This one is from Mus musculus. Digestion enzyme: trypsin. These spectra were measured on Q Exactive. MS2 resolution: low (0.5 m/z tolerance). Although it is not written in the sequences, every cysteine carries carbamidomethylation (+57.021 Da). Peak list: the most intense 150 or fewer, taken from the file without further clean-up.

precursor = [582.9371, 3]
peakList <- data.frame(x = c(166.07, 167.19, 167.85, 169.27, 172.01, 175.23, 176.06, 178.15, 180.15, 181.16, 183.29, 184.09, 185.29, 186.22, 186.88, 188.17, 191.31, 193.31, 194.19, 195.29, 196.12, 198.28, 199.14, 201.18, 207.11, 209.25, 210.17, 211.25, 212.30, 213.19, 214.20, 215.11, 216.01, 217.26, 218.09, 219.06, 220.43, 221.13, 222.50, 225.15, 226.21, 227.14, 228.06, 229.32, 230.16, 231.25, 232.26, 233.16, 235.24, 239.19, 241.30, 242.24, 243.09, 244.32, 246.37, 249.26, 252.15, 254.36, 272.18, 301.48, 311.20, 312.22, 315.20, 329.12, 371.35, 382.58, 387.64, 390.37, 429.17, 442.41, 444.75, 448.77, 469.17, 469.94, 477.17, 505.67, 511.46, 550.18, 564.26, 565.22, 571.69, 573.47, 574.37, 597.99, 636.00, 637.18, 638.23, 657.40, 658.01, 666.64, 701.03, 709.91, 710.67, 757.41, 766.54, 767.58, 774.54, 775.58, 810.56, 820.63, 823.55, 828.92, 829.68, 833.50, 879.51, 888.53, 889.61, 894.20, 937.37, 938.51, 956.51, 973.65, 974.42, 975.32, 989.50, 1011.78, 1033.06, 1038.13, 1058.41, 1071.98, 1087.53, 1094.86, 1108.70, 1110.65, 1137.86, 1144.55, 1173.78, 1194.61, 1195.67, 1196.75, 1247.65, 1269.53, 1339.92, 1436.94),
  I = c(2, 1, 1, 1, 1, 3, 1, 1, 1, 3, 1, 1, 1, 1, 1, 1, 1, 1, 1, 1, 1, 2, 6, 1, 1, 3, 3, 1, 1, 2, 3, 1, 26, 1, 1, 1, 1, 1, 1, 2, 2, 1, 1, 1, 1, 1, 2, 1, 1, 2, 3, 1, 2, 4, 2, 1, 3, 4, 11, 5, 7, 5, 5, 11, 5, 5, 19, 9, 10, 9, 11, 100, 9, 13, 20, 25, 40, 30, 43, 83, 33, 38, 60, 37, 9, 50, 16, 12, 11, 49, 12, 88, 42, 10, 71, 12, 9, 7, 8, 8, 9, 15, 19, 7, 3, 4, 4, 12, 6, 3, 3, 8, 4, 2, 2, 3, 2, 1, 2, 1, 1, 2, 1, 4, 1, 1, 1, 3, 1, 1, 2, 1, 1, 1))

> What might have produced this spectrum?
TNLSHSGIYHCSGTGR
ID confidence: 0.99

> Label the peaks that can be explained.
175.23 [y1+], 216.01 [b2+], 232.26 [y2+], 239.19 [y5++], 311.20 [b3-H2O+], 315.20 [y3-H2O+], 329.12 [b3+], 387.64 [y7++], 390.37 [y4+], 444.75 [y12+++], 469.17 [y8++], 477.17 [y5+], 511.46 [y14+++], 597.99 [y11++], 636.00 [b11++], 637.18 [y6+], 638.23 [y6+ 13C], 657.40 [y12-H2O++], 666.64 [y12++], 701.03 [y13-H2O++], 709.91 [y13++], 757.41 [y14-H2O++ or y7-NH3+], 766.54 [y14++], 774.54 [y7+], 810.56 [b8+], 823.55 [y15++], 937.37 [y8+], 938.51 [y8+ 13C], 1110.65 [b10+], 1194.61 [y11+], 1195.67 [y11+ 13C]

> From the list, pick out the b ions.
b2, b3, b8, b10 and b11.

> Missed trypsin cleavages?
No, none.

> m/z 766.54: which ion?
The signal at m/z 766.54 is annotated y14++: the last 14 residues (LSHSGIYHCSGTGR), charge 2+.

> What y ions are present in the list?
y1, y2, y4, y5, y6, y7, y8, y11, y12, y13, y14 and y15.